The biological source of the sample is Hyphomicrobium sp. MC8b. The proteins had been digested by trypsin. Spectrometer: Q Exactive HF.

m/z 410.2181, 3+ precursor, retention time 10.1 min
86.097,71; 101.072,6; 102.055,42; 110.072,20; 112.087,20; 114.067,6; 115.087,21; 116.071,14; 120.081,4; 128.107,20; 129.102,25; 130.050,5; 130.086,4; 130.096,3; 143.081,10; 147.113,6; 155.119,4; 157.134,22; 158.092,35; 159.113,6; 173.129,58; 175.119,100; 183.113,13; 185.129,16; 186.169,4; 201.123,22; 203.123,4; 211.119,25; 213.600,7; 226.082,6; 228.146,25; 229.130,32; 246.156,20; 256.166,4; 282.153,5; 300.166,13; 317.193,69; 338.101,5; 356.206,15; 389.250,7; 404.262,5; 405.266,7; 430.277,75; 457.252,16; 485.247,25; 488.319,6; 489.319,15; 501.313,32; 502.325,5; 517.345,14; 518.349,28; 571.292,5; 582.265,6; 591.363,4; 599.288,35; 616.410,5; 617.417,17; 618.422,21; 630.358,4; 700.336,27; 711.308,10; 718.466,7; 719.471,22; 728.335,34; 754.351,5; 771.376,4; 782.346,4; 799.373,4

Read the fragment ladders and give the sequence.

The precursor appears at m/z 410.2181 with charge 3+; its neutral mass is 1227.632 Da.

y-ion series, C-terminus onward, starting at 19.018 (water plus a proton):
y1 175.119: +156.101 = R
y2 246.156: +71.037 = A
y3 317.193: +71.037 = A
y4 430.277: +113.084 = L/I
y5 501.313: +71.036 = A
y6 630.358: +129.045 = E
Between the last y ion and the whole peptide (MH+): 598.28 = an unresolved gap

In the b series, reading runs from the N-terminus and begins at a proton (1.007):
b2 228.146: +227.139 = perhaps A + R, or L/I + N, or Q + V (order unknown)
b3 356.206: +128.060 = Q
b4 485.247: +129.041 = E
b5 599.288: +114.041 = N
b6 728.335: +129.047 = E
b7 799.373: +71.038 = A

Combined: [gap 227.139]QENEALAAR. These steps give only the mass of each gap. Read L as L or I.

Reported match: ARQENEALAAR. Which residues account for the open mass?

The gap of 227.139 is AR, calculated 227.138.
Calculated mass 1227.632 Da; observed 1227.632 Da.

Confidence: near certain
Fragment matches: 175.119 (y1), 246.156 (y2), 317.193 (y3), 430.277 (y4), 501.313 (y5), 630.358 (y6), 228.146 (b2), 356.206 (b3), 485.247 (b4), 599.288 (b5), 728.335 (b6), 799.373 (b7), 158.092 (y1-17), 229.130 (y2-17), 300.166 (y3-17), 211.119 (b2-17), 582.265 (b5-17), 711.308 (b6-17), 782.346 (b7-17), 457.252 (a4), 571.292 (a5), 700.336 (a6), 771.376 (a7), 115.087 (internal AA-28), 143.081 (internal AA), 157.134 (internal AL-28), 185.129 (internal AL), 256.166 (internal ALA), 86.097 (immonium L/I), 101.072 (immonium Q), 102.055 (immonium E), 112.087 (immonium R-17)